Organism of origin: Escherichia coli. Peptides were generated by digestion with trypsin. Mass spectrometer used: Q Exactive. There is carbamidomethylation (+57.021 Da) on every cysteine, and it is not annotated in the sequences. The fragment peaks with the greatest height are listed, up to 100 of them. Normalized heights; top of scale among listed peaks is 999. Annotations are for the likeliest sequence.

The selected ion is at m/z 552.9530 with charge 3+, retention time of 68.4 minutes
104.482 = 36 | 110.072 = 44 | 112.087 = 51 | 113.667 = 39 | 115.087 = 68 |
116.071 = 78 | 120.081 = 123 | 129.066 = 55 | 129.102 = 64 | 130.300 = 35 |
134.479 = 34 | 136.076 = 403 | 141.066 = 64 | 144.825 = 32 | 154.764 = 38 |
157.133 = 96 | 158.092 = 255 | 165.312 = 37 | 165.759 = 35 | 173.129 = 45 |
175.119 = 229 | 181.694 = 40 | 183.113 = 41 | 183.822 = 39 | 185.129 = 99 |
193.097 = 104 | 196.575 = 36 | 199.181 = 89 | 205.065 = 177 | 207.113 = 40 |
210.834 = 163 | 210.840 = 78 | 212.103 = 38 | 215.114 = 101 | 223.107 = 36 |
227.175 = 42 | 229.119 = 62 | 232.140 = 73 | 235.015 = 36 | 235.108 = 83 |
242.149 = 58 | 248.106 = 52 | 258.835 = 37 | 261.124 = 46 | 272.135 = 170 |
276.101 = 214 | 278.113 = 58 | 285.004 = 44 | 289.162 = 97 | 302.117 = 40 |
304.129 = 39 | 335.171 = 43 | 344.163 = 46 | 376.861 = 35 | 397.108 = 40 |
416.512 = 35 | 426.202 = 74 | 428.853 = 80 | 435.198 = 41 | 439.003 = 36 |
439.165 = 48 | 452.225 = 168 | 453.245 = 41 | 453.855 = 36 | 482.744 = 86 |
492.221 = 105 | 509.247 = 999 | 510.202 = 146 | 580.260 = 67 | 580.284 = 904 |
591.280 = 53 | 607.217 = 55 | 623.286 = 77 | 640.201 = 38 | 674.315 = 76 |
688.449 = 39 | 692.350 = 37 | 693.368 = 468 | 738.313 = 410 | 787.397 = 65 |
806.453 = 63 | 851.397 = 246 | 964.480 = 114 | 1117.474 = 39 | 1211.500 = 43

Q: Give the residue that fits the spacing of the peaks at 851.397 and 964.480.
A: The gap is 113.083, which matches leucine or isoleucine (L/I), residue mass 113.084.

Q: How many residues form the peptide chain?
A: It contains 16 residues.

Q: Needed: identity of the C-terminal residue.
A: R (arginine).

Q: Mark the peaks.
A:
175.12: y1 +R
232.14: y2 +G
289.16: y3 +G
452.23: y4 +Y
509.25: y5 +G
580.28: y6 +A
693.37: y7 +L
806.45: y8 +L
205.07: b2 +M[+15.9949]G
276.10: b3 +A
439.17: b4 +Y
510.20: b5 +A
623.29: b6 +I
738.31: b7 +D
851.40: b8 +L
964.48: b9 +L
158.09: y1-NH3
215.11: y2-NH3
272.14: y3-NH3
435.20: y4-NH3
492.22: y5-NH3
141.07: b2-CH4SO
212.10: b3-CH4SO
674.32: b7-CH4SO
787.40: b8-CH4SO
248.11: a3
129.07: internal GA
157.13: internal AI-CO
185.13: internal AI
199.18: internal LL-CO
207.11: internal AY-CO
227.18: internal LL
229.12: internal ID
235.11: internal AY
242.15: internal LAG
278.11: internal GYG
112.09: imm. R-NH3
136.08: imm. Y

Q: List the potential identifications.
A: {"M[+15.9949]GAYAIDLLLAGYGGR": "99%"}

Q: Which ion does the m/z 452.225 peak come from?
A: m/z 452.225 is identified as y4, representing the last 4 residues (YGGR), charge 1+.